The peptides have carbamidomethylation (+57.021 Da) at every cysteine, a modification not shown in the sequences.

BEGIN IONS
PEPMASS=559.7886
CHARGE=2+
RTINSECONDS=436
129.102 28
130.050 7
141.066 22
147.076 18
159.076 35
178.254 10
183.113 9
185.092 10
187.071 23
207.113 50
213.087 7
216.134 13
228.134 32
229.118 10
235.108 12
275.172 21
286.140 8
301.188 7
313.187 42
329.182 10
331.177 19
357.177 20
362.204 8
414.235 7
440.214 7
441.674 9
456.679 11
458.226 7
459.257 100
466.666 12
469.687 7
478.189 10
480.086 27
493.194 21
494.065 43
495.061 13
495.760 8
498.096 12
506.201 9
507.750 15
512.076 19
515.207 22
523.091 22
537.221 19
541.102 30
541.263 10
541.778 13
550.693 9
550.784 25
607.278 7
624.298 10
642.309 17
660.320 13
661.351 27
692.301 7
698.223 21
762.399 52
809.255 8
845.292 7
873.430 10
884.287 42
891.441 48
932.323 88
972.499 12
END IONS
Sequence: AGVETTTPSKQ, probability 0.99
Modified residues: none
Theoretical neutral mass: 1117.5615 Da
Precursor error: +1.0 ppm
Matched intensity: 41%
Backbone bonds with an ion: 8 of 10
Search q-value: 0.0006
What each peak is: 147.076: y1 | 275.172: y2 | 362.204: y3 | 459.257: y4 | 661.351: y6 | 331.177: y6^2+ | 762.399: y7 | 891.441: y8 | 495.760: y9^2+ | 228.134: b3 | 357.177: b4 | 458.226: b5 | 660.320: b7 | 972.499: b10 | 130.050: y1-17 | 873.430: y8-18 | 440.214: b5-18 | 541.263: b6-18 | 642.309: b7-18 | 329.182: a4 | 550.784: p-18^2+ | 286.140: int. GVE | 313.187: int. PSK | 414.235: int. TPSK

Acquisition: The specimen is from Homo sapiens. Proteolysis was carried out with trypsin. The measurements used Orbitrap Fusion Lumos as the mass spectrometer and HCD for fragmentation.